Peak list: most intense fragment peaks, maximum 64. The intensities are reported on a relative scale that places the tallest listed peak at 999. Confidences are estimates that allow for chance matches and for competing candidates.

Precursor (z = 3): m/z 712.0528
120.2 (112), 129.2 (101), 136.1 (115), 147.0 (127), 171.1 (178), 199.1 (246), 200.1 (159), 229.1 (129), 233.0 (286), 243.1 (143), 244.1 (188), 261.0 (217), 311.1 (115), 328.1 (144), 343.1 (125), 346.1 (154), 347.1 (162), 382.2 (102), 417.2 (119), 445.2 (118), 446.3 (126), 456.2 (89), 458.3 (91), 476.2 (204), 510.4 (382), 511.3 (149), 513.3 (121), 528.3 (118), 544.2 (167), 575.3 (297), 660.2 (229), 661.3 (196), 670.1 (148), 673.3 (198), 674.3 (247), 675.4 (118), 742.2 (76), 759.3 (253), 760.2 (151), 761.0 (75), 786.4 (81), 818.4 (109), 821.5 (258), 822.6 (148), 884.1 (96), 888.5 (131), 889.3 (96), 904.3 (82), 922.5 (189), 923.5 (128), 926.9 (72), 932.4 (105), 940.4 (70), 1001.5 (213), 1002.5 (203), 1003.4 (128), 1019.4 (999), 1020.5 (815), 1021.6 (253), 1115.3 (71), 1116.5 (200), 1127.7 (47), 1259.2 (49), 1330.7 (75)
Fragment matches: y1 +K 147.0, y3 +LS 347.1, y4 +E 476.2, y5 +V 575.3, y6 +V 674.3, y8 +TF 922.5, y9 +P 1019.4, y9++ 510.4, b2 +FL 261.0, b6 660.2, b7 +V 759.3, b10 +ENL 1115.3, y9-H2O 1001.5, b2-H2O 243.1, b7-NH3 742.2, a2 233.0, y6 iso1 675.4, b7 iso1 760.2, y8 iso1 923.5, y9 iso1 1020.5
Candidate sequences:
#1 FLEQAAVENLPTFVVELSK (confidence 99%)
Modifications: none
Theoretical neutral mass: 2133.1358 Da
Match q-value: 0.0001
Measured neutral mass: 2133.137 Da
Order taken from the database: F1-L2, E3-A6, E8-L10, T12-F13, L17-S18

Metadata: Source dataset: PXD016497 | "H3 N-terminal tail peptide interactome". Taxonomy: Xenopus laevis. Recorded for this sample: material: egg extract; extract: biotinylated H3.3 N-terminal tail peptide pull-down, streptavidin beads. The digestion used trypsin. Instrument and fragmentation method: Orbitrap Fusion, HCD. Fragment tolerance: 0.5 m/z.